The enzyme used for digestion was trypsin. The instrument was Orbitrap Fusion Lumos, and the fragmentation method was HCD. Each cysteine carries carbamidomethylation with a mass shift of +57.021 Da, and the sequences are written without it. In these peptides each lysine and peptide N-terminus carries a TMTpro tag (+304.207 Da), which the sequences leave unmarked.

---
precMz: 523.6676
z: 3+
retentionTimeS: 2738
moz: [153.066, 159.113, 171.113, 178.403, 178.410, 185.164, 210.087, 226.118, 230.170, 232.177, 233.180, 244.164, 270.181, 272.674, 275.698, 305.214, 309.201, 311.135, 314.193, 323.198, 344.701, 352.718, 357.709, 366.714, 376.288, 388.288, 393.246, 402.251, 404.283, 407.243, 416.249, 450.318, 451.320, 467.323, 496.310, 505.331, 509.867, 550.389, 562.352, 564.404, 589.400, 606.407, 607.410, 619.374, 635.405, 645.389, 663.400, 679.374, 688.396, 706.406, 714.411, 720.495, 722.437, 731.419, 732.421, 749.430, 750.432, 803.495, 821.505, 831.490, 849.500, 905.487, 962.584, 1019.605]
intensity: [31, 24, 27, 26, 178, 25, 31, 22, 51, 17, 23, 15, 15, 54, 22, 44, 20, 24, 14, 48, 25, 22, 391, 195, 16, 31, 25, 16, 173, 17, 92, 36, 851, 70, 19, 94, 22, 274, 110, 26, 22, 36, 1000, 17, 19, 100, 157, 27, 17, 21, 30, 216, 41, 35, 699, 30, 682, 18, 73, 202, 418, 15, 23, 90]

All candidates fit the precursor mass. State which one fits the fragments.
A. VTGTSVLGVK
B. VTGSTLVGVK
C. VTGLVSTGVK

A, which is VTGTSVLGVK. Count of matched b and y ions: 13 for A, 10 for B and 9 for C.

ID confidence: 99%
Labelled peaks: y3 at 607.410; y1 at 451.320; b5-H2O at 732.421; b5 at 750.432; b6 at 849.500; y2 at 550.389; y4 at 720.495; b6-H2O at 831.490; b1 at 404.283; b4 at 663.400; b3 at 562.352; b4-H2O at 645.389; b2 at 505.331; b8 at 1019.605; a6 at 821.505; intact tag at 305.214; a5 at 722.437; internal-LG at 171.113; b7 at 962.584; y3-H2O at 589.400; y2++ at 275.698; a4 at 635.405; a1 at 376.288; internal-VLG at 270.181